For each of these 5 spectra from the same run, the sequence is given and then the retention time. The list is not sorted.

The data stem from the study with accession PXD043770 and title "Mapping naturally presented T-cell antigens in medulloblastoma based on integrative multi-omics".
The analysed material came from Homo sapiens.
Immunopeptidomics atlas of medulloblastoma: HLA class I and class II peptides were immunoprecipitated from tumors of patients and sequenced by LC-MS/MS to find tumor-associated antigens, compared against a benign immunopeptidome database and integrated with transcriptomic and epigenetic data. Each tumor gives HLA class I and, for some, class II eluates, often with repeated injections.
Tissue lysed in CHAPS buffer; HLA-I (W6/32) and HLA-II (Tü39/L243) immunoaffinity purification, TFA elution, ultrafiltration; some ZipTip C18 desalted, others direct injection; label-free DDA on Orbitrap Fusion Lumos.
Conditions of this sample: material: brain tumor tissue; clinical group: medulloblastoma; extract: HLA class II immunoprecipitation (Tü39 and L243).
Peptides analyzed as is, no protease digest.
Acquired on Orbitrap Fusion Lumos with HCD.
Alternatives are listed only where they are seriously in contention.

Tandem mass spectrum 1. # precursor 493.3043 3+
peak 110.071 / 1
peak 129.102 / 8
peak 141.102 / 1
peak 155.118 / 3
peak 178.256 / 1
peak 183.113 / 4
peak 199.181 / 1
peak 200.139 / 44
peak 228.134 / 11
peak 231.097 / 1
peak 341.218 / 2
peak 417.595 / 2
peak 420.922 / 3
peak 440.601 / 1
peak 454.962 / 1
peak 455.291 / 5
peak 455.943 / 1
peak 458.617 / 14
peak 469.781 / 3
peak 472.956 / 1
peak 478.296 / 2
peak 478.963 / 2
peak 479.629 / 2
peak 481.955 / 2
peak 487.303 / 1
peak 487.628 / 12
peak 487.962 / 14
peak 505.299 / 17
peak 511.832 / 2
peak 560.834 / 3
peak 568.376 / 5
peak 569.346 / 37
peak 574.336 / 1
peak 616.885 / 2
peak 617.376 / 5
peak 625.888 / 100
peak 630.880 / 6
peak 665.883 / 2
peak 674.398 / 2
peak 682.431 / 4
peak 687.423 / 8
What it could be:
- NIIKAAPRKRVPD	99%
Peak assignments:
mz,ion
200.139,a2+
228.134,b2+
231.097,y2+
341.218,b3+
417.595,y11+++
455.291,y12+++
469.781,y8++
487.303,p-H2O+++
487.628,p-NH3+++
487.962,p-NH3+++ M+1
505.299,y9++
560.834,y10-NH3++
569.346,y10++
616.885,y11-H2O++
617.376,y11-NH3++
625.888,y11++
682.431,y12++
tR = 21.7 min

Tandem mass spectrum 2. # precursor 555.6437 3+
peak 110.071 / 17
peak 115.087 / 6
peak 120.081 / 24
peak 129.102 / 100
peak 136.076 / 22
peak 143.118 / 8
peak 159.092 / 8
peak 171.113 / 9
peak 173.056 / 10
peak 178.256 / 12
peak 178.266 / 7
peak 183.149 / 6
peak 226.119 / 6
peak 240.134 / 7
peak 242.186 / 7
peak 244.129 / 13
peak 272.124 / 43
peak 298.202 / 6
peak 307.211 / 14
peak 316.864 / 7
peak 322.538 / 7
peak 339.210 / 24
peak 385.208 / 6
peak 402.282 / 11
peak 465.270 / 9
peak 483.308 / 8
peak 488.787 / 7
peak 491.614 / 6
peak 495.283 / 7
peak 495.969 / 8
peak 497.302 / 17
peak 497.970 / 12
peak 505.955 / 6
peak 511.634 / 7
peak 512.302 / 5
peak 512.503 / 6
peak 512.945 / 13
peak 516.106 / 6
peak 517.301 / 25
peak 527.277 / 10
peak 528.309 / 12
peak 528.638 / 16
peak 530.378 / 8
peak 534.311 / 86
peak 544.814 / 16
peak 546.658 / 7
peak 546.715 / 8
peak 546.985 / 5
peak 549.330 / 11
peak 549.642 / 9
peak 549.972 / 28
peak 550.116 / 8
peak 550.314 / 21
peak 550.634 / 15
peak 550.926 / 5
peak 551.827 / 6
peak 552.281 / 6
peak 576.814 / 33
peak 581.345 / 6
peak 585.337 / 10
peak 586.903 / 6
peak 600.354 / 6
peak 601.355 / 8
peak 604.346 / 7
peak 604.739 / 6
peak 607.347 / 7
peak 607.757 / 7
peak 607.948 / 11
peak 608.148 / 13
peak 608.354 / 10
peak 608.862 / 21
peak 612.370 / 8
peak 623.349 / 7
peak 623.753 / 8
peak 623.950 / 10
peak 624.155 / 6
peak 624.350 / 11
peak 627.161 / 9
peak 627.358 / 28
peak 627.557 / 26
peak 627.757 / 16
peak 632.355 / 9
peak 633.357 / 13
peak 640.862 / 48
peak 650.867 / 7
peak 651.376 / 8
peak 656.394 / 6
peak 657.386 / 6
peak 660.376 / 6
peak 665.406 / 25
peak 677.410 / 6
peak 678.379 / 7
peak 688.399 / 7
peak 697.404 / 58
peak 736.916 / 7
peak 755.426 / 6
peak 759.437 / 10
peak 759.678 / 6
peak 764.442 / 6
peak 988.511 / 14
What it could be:
- DGVIKVFNDM[+15.9949]KVRK	99%
Peak assignments:
mz,ion
120.081,imm F
129.102,y1-H2O+
173.056,b2+
244.129,a3+
272.124,b3+
307.211,y5-CH4SO++
339.210,y5++
385.208,b4+
402.282,y3+
465.270,y11+++
495.283,y8-CH4SO++
517.301,y13+++
527.277,y8++
530.378,y4+
534.311,p-CH4SO+++
544.814,y9-CH4SO++
549.642,p-H2O+++
549.972,p-NH3+++
576.814,y9++
608.862,y10-CH4SO++
612.370,b6+
640.862,y10++
665.406,y11-CH4SO++
677.410,y5+
688.399,y11-H2O++
697.404,y11++
759.437,b7+
988.511,b9+
tR = 32.9 min

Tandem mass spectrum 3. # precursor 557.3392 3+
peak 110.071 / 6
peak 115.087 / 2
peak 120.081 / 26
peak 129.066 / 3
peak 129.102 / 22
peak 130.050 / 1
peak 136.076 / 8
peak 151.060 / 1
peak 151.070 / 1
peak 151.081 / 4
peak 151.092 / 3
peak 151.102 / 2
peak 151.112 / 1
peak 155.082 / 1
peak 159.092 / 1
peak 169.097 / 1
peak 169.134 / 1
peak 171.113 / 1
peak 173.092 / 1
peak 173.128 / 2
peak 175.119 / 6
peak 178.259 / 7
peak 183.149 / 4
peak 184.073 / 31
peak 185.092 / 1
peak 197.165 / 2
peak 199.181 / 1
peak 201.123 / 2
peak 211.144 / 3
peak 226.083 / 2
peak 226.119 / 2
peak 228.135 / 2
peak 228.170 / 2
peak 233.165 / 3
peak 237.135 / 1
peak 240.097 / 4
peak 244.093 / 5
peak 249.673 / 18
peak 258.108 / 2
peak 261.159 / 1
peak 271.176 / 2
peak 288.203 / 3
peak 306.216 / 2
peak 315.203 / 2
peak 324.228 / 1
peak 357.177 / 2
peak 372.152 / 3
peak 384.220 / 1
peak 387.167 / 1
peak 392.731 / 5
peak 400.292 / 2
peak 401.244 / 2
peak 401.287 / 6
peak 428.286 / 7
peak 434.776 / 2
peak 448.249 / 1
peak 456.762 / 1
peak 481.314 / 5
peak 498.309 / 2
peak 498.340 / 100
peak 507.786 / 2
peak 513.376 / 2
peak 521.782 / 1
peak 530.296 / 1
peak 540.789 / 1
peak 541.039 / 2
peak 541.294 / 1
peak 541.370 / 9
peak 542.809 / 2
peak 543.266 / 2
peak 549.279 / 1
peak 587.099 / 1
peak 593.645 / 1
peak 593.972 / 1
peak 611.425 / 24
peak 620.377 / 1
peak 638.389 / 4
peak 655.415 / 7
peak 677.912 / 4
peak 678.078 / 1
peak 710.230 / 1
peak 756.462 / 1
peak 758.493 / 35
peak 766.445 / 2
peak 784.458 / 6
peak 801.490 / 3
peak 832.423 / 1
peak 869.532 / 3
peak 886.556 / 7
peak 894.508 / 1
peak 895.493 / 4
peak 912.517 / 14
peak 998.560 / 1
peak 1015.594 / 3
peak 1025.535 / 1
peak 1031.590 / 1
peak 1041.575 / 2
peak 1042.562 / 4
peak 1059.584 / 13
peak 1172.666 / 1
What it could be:
- KVSLLNEQFLPLIR	99%
Peak assignments:
mz,ion
120.081,imm F
173.128,SL-CO internal
175.119,y1+
201.123,SL internal
211.144,b2-NH3+
226.083,NE-H2O internal
228.135,LN internal
228.170,b2+
233.165,FL-CO internal
240.097,EQ-H2O internal
244.093,NE internal
249.673,y4++
258.108,EQ internal
261.159,FL internal
271.176,y2-NH3+
288.203,y2+
306.216,y5++
315.203,b3+
324.228,LPL internal
357.177,LNE internal
372.152,NEQ internal
384.220,b7-NH3++
392.731,b7++
400.292,a4+
401.287,y3+
428.286,b4+
448.249,b8-NH3++
456.762,b8++
481.314,y4-NH3+
498.340,y4+
513.376,a5+
521.782,b9-NH3++
530.296,b9++
541.370,b5+
611.425,y5+
638.389,b6-NH3+
655.415,b6+
756.462,a7+
758.493,y6+
766.445,b7-H2O+
784.458,b7+
869.532,y7-NH3+
886.556,y7+
894.508,b8-H2O+
895.493,b8-NH3+
912.517,b8+
998.560,y8-NH3+
1015.594,y8+
1031.590,a9+
1041.575,b9-H2O+
1042.562,b9-NH3+
1059.584,b9+
1172.666,b10+
tR = 74.1 min

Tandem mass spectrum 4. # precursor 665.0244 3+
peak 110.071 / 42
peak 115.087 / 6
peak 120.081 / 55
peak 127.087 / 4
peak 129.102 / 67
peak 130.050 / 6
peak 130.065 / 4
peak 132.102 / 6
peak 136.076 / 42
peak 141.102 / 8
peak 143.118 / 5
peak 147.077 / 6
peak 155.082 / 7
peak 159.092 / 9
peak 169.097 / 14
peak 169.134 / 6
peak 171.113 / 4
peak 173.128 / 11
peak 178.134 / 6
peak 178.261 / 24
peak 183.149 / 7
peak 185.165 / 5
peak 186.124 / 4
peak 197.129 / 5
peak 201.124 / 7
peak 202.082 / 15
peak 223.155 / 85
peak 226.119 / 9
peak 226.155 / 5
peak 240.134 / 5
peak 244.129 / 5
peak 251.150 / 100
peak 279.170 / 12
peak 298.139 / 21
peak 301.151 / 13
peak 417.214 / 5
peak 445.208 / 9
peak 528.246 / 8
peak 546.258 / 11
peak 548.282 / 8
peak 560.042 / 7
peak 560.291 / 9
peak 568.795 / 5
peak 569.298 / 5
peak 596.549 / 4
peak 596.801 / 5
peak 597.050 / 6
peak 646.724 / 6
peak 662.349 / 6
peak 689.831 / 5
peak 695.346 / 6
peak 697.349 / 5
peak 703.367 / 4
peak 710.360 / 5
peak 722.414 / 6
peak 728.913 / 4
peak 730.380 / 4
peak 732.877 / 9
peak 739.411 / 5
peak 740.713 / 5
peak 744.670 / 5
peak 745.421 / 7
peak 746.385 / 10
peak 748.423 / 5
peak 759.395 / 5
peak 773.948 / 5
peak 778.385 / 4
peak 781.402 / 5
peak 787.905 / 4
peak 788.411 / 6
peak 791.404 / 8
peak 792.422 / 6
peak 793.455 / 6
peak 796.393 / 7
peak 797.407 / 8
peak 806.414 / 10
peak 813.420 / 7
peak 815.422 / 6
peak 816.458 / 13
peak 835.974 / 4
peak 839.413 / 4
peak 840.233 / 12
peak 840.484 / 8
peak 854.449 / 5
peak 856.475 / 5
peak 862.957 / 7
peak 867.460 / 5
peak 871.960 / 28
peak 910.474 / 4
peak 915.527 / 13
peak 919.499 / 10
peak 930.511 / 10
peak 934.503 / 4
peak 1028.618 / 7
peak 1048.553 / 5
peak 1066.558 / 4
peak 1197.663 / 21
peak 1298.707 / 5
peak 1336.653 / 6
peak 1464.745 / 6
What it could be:
- HLPAEFTPAVHASLDKFL	99%
Peak assignments:
mz,ion
110.071,imm H
120.081,imm F
132.102,y1+
223.155,a2+
251.150,b2+
279.170,y2+
298.139,PAE internal
417.214,FTPA internal
445.208,PAEF internal
546.258,PAEFT internal
548.282,b5+
695.346,b6+
722.414,y6+
778.385,b7-H2O+
787.905,y14++
788.411,y14++ M+1
793.455,y7+
796.393,b7+
862.957,y16-H2O++
871.960,y16++
919.499,y17-H2O++
930.511,y8+
1197.663,y11+
1298.707,y12+
tR = 69.2 min

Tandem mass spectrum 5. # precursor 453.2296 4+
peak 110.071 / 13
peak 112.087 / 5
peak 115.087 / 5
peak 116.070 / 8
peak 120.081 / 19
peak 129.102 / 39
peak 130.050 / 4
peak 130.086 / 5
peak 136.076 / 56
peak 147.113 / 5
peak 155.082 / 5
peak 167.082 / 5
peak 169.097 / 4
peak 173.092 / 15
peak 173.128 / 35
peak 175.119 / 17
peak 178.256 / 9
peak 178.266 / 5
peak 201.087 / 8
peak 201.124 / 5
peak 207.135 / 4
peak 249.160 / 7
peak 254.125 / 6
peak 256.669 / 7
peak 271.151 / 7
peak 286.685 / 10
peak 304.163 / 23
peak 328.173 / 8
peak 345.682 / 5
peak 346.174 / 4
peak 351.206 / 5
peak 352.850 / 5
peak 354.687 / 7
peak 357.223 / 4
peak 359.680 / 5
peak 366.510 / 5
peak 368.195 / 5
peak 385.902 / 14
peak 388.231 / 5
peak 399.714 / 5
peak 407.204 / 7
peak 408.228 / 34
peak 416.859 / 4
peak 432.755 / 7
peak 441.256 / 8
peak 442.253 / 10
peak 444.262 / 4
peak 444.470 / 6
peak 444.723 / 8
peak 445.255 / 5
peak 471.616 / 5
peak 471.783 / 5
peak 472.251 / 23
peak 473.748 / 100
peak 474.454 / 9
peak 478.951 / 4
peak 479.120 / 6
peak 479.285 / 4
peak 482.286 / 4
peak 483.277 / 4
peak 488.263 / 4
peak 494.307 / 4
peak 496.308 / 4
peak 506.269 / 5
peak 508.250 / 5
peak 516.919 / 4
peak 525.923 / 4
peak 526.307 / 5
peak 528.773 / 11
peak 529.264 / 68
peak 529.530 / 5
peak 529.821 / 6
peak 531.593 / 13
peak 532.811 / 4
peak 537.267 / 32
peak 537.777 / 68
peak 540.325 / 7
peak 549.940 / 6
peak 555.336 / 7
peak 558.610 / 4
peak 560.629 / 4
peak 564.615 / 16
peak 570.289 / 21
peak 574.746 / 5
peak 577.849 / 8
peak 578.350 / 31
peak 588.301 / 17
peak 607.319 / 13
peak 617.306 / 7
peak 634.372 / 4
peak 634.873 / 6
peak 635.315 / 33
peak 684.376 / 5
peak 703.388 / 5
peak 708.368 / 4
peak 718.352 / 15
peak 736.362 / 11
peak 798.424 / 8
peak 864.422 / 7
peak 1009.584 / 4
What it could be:
- TVRDYTQMNELQRR	99%
Peak assignments:
mz,ion
112.087,imm R-NH3
136.076,imm Y
173.128,a2+
175.119,y1+
201.124,b2+
286.685,y4++
351.206,y5++
357.223,b3+
359.680,b6-H2O++
399.714,y6-NH3++
408.228,y6++
442.253,y3-NH3+
472.251,b4+
473.748,y7++
528.773,y8-H2O++
529.264,y8-NH3++
537.267,y12+++
537.777,y8++
555.336,y4-NH3+
570.289,y13+++
588.301,y9++
607.319,a5+
617.306,b5-H2O+
635.315,b5+
684.376,y5-NH3+
708.368,a6+
718.352,b6-H2O+
736.362,b6+
798.424,y6-NH3+
864.422,b7+
tR = 35.7 min